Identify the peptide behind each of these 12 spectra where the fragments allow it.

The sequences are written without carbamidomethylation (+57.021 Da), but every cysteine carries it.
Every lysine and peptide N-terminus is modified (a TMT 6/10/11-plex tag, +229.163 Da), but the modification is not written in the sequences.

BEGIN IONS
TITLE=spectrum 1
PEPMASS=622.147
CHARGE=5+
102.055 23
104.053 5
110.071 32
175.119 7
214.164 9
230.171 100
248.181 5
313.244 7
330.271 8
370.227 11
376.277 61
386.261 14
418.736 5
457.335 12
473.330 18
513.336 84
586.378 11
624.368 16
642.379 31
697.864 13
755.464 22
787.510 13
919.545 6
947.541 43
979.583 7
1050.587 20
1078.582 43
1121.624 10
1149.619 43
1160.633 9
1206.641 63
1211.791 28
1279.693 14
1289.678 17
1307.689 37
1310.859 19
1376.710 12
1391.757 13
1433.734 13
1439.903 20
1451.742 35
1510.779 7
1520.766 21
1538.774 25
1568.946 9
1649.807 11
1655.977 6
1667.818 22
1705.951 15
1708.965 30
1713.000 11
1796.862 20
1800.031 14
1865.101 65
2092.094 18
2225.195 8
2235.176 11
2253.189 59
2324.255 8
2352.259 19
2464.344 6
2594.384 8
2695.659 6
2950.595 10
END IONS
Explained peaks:
y1 +K: 376.277
y2 +H: 513.336
y3 +E: 642.379
y4 +L: 755.464
y6 +KV: 1211.791
y7 +V: 1310.859
y8 +E: 1439.903
y9 +E: 1568.946
y10 +S: 1655.977
y11 +G: 1713.000
y12 +S: 1800.031
b3 +AKE: 787.510
b4 +C: 947.541
b5 +M: 1078.582
b6 +A: 1149.619
b7 +G: 1206.641
b8 +T: 1307.689
b9 2+ +S: 697.864
b10 +G: 1451.742
b11 +S: 1538.774
b12 +E: 1667.818
b13 +E: 1796.862
b15 +VK: 2253.189
b16 +V: 2352.259
b18 +LE: 2594.384
y3-H2O: 624.368
b8-H2O: 1289.678
b9-H2O: 1376.710
b10-H2O: 1433.734
b11-H2O: 1520.766
b12-H2O: 1649.807
b15-H2O: 2235.176
a4: 919.545
a5: 1050.587
a6: 1121.624
a8: 1279.693
a11: 1510.779
a15: 2225.195
a16: 2324.255
internal VK: 457.335
internal EVK: 586.378
immonium E: 102.055
immonium M: 104.053
immonium H: 110.071
cleaved tag: 230.171
ID: AKECMAGTSGSEEVKVLEHK [high, 99%]
Formula: C122[13C]16H232N30[15N]4O41S2 | Theoretical neutral mass: 3105.6974 Da | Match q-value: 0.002 | Taxon: Homo sapiens

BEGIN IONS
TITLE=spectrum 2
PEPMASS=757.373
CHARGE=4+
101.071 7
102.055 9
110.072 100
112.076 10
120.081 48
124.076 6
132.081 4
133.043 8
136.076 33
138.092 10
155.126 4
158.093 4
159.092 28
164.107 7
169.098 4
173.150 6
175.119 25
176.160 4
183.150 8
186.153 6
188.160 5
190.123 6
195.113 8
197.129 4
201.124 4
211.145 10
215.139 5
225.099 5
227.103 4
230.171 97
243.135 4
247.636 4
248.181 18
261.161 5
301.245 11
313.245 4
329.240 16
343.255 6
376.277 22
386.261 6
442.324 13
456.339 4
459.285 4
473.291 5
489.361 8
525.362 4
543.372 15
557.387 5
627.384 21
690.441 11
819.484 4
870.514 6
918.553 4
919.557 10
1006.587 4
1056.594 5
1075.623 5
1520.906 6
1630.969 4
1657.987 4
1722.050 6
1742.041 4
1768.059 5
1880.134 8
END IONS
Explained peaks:
y1 +R: 175.119
y5: 627.384
b1 +V: 329.240
b2 +L: 442.324
b3 +T: 543.372
b4 +F: 690.441
b6 +LD: 918.553
y1-NH3: 158.093
b3-H2O: 525.362
a1: 301.245
internal PL-CO: 183.150
internal LT-H2O: 197.129
internal PL: 211.145
internal LT: 215.139
internal SH: 225.099
internal EP: 227.103
internal LE: 243.135
internal FL: 261.161
immonium E: 102.055
immonium H: 110.072
immonium F: 120.081
immonium C(cam): 133.043
immonium W: 159.092
cleaved tag: 230.171
ID: VLTFLDSHCECNEHWLEPLLER [fairly high, 90%]
Formula: C131[13C]4H205N34[15N]O40S2 | Theoretical neutral mass: 3025.4629 Da | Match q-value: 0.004 | Taxon: Homo sapiens

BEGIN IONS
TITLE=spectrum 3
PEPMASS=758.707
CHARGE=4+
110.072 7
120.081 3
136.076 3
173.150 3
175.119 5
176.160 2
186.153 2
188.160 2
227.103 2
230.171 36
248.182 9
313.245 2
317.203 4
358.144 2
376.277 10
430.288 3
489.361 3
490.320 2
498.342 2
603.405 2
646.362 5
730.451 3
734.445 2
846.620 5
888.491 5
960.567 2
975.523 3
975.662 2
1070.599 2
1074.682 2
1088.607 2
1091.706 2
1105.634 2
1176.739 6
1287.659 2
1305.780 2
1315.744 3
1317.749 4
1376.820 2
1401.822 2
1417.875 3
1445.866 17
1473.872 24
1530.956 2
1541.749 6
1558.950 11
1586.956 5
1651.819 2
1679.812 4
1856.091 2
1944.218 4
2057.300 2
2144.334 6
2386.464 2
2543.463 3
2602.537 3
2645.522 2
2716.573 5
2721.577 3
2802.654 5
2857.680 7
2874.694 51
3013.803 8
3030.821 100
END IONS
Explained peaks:
y1 +K: 376.277
y2 +I: 489.361
y3 +K: 846.620
y4 +E: 975.662
y6 +SN: 1176.739
y7 +E: 1305.780
y8 +A: 1376.820
y9 +P: 1473.872
y10 +L: 1586.956
y11 +K: 1944.218
y12 +L: 2057.300
y13 +S: 2144.334
y15 +LE: 2386.464
y17 +SE: 2602.537
b1 +S: 317.203
b2 +L: 430.288
b4 +SE: 646.362
b6 +LE: 888.491
b7 +S: 975.523
b8 +L: 1088.607
b9 +K: 1445.866
b10 +L: 1558.950
b13 +PAE: 1856.091
b17: 2543.463
b8-H2O: 1070.599
a9: 1417.875
a10: 1530.956
cleaved tag: 230.171
ID: SLSELESLKLPAESNEKIK [high, 99%]
Formula: C124[13C]16H239N27[15N]4O41 | Theoretical neutral mass: 3030.7988 Da | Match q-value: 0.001 | Taxon: Homo sapiens

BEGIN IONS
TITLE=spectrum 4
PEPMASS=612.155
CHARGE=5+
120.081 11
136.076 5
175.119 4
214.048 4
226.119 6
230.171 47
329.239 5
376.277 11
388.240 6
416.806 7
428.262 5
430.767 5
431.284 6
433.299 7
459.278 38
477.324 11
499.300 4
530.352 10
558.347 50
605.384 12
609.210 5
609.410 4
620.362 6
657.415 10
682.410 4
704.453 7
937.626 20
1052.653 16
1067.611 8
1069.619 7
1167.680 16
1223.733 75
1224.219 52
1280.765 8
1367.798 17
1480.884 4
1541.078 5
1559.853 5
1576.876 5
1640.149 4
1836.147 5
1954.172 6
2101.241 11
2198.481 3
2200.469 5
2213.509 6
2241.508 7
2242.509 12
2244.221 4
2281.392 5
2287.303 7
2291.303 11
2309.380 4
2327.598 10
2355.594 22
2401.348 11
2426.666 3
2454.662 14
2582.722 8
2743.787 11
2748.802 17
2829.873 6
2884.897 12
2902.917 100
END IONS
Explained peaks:
y1 +K: 376.277
y2 +G: 433.299
y4 +FK: 937.626
y5 +D: 1052.653
y6 +D: 1167.680
y7 +L: 1280.765
y8 +S: 1367.798
y9 +L: 1480.884
b2 +GT: 388.240
b3 +A: 459.278
b4 +V: 558.347
b5 +V: 657.415
b11: 1576.876
b11-NH3: 1559.853
a3: 431.284
a4: 530.352
internal FKD: 620.362
immonium F: 120.081
cleaved tag: 230.171
ID: GTAVVNGEFKDLSLDDFKGK [high, 99%]
Formula: C127[13C]16H230N28[15N]4O40 | Theoretical neutral mass: 3055.7365 Da | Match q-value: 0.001 | Taxon: Homo sapiens

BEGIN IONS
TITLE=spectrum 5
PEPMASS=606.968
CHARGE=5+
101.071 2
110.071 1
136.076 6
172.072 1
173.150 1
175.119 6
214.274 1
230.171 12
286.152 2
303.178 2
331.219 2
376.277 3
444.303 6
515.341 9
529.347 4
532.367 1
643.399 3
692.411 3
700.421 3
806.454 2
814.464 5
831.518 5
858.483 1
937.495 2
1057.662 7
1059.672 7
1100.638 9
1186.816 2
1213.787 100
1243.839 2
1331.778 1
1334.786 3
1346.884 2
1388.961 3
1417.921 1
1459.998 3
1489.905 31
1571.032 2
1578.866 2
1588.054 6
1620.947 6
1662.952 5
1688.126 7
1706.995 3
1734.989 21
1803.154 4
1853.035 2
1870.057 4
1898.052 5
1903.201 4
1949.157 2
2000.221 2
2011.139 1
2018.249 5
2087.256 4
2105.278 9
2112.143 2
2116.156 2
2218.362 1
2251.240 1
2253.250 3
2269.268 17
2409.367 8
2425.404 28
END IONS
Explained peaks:
y1 +K: 376.277
y6: 1388.961
y7 +A: 1459.998
y8 +Q: 1588.054
y11 +TDV: 1903.201
b1 +T: 331.219
b2 +I: 444.303
b3 +A: 515.341
b4 +Q: 643.399
b5 +G: 700.421
b6 +N: 814.464
y8-NH3: 1571.032
y12-NH3: 2000.221
y13-NH3: 2087.256
immonium Q: 101.071
cleaved tag: 230.171
ID: TIAQGNLSNTDVQAAKNKLK [fairly high, 90%]
Formula: C121[13C]16H236N32[15N]4O39 | Theoretical neutral mass: 3029.8009 Da | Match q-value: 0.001 | Taxon: Homo sapiens

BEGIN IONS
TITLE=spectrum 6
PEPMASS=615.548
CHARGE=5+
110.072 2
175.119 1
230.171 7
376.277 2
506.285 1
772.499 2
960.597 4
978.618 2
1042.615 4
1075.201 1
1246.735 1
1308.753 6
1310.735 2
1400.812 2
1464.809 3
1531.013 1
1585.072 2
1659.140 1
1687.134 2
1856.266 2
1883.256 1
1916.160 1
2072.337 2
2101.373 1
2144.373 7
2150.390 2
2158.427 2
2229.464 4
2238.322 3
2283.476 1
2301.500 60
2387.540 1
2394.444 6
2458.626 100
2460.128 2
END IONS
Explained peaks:
y1 +R: 175.119
y4 +PPH: 506.285
y6 +PK: 960.597
y10: 1308.753
b6: 1042.615
b10: 1310.735
b12 +PG: 1464.809
b6-CH4SO: 978.618
b10-CH4SO: 1246.735
b12-CH4SO: 1400.812
immonium H: 110.072
cleaved tag: 230.171
ID: M[+15.9949]PGGPKPGGGPGLSTPGGHPKPPHR [fairly high, 90%]
Formula: C128[13C]12H224N37[15N]3O35S | Theoretical neutral mass: 3072.7012 Da | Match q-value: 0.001 | Taxon: Homo sapiens

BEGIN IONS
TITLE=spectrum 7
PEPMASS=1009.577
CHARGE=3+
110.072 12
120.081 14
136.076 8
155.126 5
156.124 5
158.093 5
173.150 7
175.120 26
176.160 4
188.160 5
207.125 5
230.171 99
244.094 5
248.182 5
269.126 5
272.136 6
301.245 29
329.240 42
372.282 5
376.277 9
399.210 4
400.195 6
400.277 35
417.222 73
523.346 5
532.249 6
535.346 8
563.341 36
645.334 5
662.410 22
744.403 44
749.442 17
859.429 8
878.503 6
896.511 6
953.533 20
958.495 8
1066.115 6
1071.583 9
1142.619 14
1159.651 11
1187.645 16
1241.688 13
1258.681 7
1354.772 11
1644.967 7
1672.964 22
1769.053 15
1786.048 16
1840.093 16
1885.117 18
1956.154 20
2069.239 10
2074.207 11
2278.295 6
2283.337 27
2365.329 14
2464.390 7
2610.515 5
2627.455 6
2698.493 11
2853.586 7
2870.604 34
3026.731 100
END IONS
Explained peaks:
y1 +R: 175.120
y3 +QN: 417.222
y4 +D: 532.249
y5 +I: 645.334
y6 +V: 744.403
y7 +D: 859.429
y8 +V: 958.495
y9 +I: 1071.583
y10 +A: 1142.619
y11 +V: 1241.688
y12 +L: 1354.772
y14 +GK: 1769.053
y15 +A: 1840.093
y17 +PH: 2074.207
y18 2+ +G: 1066.115
y19 +F: 2278.295
y20 +S: 2365.329
y21 +V: 2464.390
y22 +Y: 2627.455
y23 +A: 2698.493
b1 +V: 329.240
b2 +A: 400.277
b3 +Y: 563.341
b4 +V: 662.410
b5 +S: 749.442
b6 +F: 896.511
b7 +G: 953.533
b9 +PH: 1187.645
b10 +A: 1258.681
b12 +GK: 1672.964
b13 +L: 1786.048
b14 +V: 1885.117
b15 +A: 1956.154
b16 +I: 2069.239
b18 +VD: 2283.337
b21 +VID: 2610.515
y1-NH3: 158.093
y2-NH3: 272.136
y3-H2O: 399.210
y3-NH3: 400.195
b6-H2O: 878.503
a1: 301.245
a2: 372.282
a3: 535.346
a9: 1159.651
a12: 1644.967
parent: 3026.731
internal DQ: 244.094
immonium H: 110.072
immonium F: 120.081
immonium Y: 136.076
cleaved tag: 230.171
ID: VAYVSFGPHAGKLVAIVDVIDQNR [high, 99%]
Formula: C133[13C]8H226N34[15N]2O37 | Theoretical neutral mass: 3025.7119 Da | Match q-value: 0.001 | Taxon: Homo sapiens

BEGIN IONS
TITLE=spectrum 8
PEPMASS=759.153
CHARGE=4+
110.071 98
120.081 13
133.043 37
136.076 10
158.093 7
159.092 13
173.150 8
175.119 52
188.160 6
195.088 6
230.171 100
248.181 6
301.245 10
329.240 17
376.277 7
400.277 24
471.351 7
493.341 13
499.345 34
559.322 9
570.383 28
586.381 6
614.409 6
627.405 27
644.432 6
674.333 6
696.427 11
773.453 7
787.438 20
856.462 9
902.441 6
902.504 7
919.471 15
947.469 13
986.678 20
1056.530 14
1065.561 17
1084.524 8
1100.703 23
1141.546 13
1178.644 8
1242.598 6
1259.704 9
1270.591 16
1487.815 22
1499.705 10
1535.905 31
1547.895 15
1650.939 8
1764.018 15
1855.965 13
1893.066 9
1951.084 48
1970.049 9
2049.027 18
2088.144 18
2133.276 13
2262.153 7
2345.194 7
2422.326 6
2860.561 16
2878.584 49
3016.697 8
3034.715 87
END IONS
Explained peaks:
y1 +R: 175.119
y5: 559.322
y7 +TL: 773.453
y8 +E: 902.504
y9 +Y: 1065.561
y10 +I: 1178.644
y11 +K: 1535.905
y12 +D: 1650.939
y13 +L: 1764.018
y14 +E: 1893.066
b1 +V: 329.240
b2 +A: 400.277
b3 +V: 499.345
b4 +A: 570.383
b5 +G: 627.405
b6 +C: 787.438
b7 +C: 947.469
b8 +H: 1084.524
b9 +G: 1141.546
b10 +E: 1270.591
b13 +LDK: 1855.965
y1-NH3: 158.093
b13-H2O 2+: 919.471
b17-NH3: 2345.194
a1: 301.245
a3: 471.351
a8: 1056.530
a10: 1242.598
internal HG: 195.088
internal LDK: 586.381
immonium H: 110.071
immonium C(cam): 133.043
immonium Y: 136.076
cleaved tag: 230.171
ID: VAVAGCCHGELDKIYETLALAER [high, 99%]
Formula: C126[13C]8H219N33[15N]2O40S2 | Theoretical neutral mass: 3032.5829 Da | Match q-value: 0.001 | Taxon: Homo sapiens

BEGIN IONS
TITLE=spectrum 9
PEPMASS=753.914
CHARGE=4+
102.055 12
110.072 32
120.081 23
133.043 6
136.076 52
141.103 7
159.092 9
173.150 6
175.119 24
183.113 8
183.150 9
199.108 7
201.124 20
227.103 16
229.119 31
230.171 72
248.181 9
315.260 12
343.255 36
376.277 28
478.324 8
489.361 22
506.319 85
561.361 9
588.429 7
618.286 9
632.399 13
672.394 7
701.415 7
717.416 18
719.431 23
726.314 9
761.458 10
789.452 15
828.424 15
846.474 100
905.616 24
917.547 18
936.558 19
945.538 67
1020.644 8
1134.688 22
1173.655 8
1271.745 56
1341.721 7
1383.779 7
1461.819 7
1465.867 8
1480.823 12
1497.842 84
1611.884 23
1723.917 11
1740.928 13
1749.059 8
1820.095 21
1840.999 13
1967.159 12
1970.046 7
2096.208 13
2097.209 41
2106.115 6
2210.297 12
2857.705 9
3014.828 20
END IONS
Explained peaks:
y1 +R: 175.119
y5: 905.616
y6 +D: 1020.644
y7 +N: 1134.688
y8 +H: 1271.745
y10 +PE: 1497.842
y11 +N: 1611.884
y12 +E: 1740.928
b1 +L: 343.255
b2 +Y: 506.319
b4 +PW: 789.452
b5 +G: 846.474
b6 +V: 945.538
b8 +VE: 1173.655
y10-NH3: 1480.823
a1: 315.260
a2: 478.324
a4: 761.458
a6: 917.547
internal PE-CO: 199.108
internal VE-CO: 201.124
internal PE: 227.103
internal VE: 229.119
immonium E: 102.055
immonium H: 110.072
immonium F: 120.081
immonium Y: 136.076
immonium W: 159.092
cleaved tag: 230.171
ID: LYPWGVVEVENPEHNDFLKLR [high, 99%]
Formula: C135[13C]8H216N32[15N]2O37 | Theoretical neutral mass: 3011.6275 Da | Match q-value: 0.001 | Taxon: Homo sapiens

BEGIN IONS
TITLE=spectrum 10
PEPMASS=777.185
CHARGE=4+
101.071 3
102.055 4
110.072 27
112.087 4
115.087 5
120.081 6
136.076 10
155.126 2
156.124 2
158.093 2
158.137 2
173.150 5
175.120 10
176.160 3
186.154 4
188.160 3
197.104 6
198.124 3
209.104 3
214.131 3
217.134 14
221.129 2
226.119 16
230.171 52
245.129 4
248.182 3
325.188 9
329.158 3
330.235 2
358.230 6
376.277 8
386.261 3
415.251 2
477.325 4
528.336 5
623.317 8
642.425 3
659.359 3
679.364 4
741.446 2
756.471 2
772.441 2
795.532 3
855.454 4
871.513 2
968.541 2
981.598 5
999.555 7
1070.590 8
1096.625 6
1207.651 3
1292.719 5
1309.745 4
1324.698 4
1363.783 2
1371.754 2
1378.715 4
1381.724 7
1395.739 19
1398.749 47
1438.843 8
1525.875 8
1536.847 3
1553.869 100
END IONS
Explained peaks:
y1 +R: 175.120
y5: 623.317
b1 +Q: 358.230
b4 +YTG: 679.364
y1-NH3: 158.093
y13-H2O 2+: 999.555
a1: 330.235
immonium Q: 101.071
immonium E: 102.055
immonium R-NH3: 112.087
immonium F: 120.081
immonium Y: 136.076
cleaved tag: 230.171
ID: QYTGINAISKKEFSIDVGYER [low, 60%]

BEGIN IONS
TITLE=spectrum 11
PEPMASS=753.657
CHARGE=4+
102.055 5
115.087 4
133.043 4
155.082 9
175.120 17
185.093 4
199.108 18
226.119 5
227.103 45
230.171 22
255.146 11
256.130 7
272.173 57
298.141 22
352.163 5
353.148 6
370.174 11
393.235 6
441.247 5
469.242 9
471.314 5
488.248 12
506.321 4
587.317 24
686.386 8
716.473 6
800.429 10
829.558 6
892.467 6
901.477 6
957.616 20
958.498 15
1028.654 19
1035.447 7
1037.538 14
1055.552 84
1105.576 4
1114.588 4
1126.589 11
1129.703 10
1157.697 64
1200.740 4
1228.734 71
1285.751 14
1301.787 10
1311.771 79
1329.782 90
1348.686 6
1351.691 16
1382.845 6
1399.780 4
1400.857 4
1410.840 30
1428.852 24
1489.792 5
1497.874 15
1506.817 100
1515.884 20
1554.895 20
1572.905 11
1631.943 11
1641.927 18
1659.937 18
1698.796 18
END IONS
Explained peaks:
y1 +R: 175.120
y2 +P: 272.173
y4 +SE: 488.248
y5 +V: 587.317
y6 +V: 686.386
y7 +N: 800.429
y8 +T: 901.477
y9 +G: 958.498
y10 +P: 1055.552
y11 +A: 1126.589
b2 +KE: 716.473
b3 +L: 829.558
b4 +Q: 957.616
b5 +A: 1028.654
b6 +E: 1157.697
b7 +A: 1228.734
b8 +T: 1329.782
b9 +V: 1428.852
b10 +S: 1515.884
b11 +G: 1572.905
b12 +S: 1659.937
y2-NH3: 255.146
y10-H2O: 1037.538
b5-NH3 2+: 506.321
b8-H2O: 1311.771
b9-H2O: 1410.840
b10-H2O: 1497.874
b11-H2O: 1554.895
b12-H2O: 1641.927
a6: 1129.703
a7: 1200.740
a8: 1301.787
a9: 1400.857
a12: 1631.943
internal PG: 155.082
internal SP: 185.093
internal PE-CO: 199.108
internal APG: 226.119
internal PE: 227.103
internal PGT: 256.130
internal PEA: 298.141
internal PGTN: 370.174
internal PGTNV: 469.242
immonium E: 102.055
cleaved tag: 230.171
ID: KELQAEATVSGSPEAPGTNVVSEPR [high, 99%]
Formula: C123[13C]8H217N33[15N]2O45 | Theoretical neutral mass: 3010.5977 Da | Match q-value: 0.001 | Taxon: Homo sapiens

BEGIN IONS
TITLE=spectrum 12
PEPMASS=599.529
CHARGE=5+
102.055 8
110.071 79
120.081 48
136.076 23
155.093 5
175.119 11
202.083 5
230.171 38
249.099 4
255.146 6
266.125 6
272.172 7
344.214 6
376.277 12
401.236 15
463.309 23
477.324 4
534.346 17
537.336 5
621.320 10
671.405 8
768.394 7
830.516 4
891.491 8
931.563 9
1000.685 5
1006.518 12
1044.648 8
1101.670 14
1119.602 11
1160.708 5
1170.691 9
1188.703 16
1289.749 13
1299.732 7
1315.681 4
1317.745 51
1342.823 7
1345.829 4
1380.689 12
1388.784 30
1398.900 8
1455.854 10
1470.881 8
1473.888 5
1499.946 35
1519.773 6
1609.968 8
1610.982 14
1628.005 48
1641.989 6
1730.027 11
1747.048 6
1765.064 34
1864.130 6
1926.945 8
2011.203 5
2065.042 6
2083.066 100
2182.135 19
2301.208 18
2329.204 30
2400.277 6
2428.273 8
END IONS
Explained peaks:
y1 +K: 376.277
y2 +S: 463.309
y3 +A: 534.346
y4 +H: 671.405
y6 +YG: 891.491
y7 +D: 1006.518
y8 +I: 1119.602
b1 +N: 344.214
b3 +KE: 830.516
b4 +T: 931.563
b5 +L: 1044.648
b6 +G: 1101.670
b7 +S: 1188.703
b8 +E: 1317.745
b9 +A: 1388.784
y10-NH3: 1315.681
b7-H2O: 1170.691
b8-H2O: 1299.732
a7: 1160.708
a8: 1289.749
internal GHA: 266.125
immonium E: 102.055
immonium H: 110.071
immonium Y: 136.076
cleaved tag: 230.171
ID: NKETLGSEAVSSNVIDYGHASK [high, 99%]
Formula: C121[13C]12H216N31[15N]3O43 | Theoretical neutral mass: 2992.6074 Da | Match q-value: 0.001 | Taxon: Homo sapiens

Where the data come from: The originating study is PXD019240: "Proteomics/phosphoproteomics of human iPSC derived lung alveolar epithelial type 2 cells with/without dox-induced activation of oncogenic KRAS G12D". organism=Homo sapiens. Proteolytic enzyme: trypsin. The measurements were made on Q Exactive HF-X. Fragments with a clear isotope pattern were recalculated as singly charged ions.